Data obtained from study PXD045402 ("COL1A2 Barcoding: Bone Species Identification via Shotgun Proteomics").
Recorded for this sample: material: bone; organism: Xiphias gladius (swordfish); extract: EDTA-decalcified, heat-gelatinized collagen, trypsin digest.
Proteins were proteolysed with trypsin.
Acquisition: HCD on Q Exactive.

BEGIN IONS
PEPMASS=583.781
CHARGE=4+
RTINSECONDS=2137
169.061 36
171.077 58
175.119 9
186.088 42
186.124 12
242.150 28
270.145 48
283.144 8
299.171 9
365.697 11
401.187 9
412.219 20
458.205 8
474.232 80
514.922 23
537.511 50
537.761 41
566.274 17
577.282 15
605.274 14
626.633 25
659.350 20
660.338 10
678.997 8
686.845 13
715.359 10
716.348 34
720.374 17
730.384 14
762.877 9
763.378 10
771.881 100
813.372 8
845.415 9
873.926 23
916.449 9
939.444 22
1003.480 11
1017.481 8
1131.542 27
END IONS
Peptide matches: unidentified
Measured neutral mass: 2331.095 Da